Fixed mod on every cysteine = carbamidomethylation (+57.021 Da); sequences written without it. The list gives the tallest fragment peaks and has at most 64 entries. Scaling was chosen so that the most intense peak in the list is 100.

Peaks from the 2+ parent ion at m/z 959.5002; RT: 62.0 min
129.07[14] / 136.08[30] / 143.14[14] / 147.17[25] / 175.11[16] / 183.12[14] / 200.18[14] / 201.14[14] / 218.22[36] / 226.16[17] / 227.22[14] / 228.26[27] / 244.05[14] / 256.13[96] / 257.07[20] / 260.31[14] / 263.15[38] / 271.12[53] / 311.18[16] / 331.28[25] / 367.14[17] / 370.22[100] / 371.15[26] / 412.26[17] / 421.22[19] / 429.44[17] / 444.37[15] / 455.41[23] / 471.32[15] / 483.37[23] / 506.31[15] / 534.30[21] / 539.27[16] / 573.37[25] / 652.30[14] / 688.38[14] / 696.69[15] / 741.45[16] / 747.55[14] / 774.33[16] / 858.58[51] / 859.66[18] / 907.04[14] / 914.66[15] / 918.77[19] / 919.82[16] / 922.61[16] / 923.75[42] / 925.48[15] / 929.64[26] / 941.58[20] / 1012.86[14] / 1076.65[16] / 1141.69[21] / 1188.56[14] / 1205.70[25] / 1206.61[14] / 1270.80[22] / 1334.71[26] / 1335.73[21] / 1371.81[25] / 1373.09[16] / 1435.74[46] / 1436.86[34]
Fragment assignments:
m/z 129.07: y1-H2O
m/z 147.17: y1
m/z 200.18: y2-H2O
m/z 218.22: y2
m/z 228.26: a2
m/z 256.13: b2
m/z 331.28: y3
m/z 370.22: b3
m/z 371.15: b3 isotope
m/z 444.37: y4
m/z 455.41: a4
m/z 483.37: b4
m/z 573.37: y5
m/z 688.38: y6
m/z 858.58: y8
m/z 859.66: y8 isotope
m/z 929.64: y9
m/z 1076.65: y10
m/z 1205.70: y11
m/z 1206.61: y11 isotope
m/z 1334.71: y12
m/z 1335.73: y12 isotope
m/z 1435.74: y13
m/z 1436.86: y13 isotope
Candidate peptides:
1. VK[+27.9949]NLTEEM[+15.9949]AGLDEIIAK, fairly confident
Calculated mass: 1916.9765 Da
Mass error: +4.9 ppm
Bonds covered: 14 of 16
Measured neutral mass: 1916.986 Da

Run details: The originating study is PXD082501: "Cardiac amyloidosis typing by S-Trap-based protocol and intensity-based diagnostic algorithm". Organism: Homo sapiens. Peptides were produced with trypsin as the protease. MS/MS on Orbitrap Fusion, fragmentation by HCD. Fragment tolerance: 0.5 m/z.